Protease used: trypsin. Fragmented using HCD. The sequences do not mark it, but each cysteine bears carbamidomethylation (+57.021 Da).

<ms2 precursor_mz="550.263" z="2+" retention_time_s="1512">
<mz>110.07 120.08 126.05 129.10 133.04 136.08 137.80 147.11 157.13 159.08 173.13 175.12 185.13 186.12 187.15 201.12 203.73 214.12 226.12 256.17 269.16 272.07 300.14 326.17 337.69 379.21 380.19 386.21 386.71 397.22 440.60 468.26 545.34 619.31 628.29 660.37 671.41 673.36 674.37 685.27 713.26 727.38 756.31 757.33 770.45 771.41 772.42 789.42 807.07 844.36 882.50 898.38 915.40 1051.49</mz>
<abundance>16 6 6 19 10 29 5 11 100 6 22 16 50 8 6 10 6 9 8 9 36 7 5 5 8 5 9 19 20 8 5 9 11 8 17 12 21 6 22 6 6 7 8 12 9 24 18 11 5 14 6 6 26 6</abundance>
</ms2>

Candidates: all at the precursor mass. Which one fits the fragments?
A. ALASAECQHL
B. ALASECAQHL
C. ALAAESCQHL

Answer: B
Totals of matched b and y ions: 7 for A, 9 for B and 6 for C.

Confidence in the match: high
Assignments: 269.16 -> y2; 397.22 -> y3; 468.26 -> y4; 628.29 -> y5; 757.33 -> y6; 844.36 -> y7; 915.40 -> y8; 185.13 -> b2; 256.17 -> b3; 379.21 -> y3-18; 380.19 -> y3-17; 898.38 -> y8-17; 157.13 -> a2; 159.08 -> AS internal; 110.07 -> imm H; 133.04 -> imm C(cam)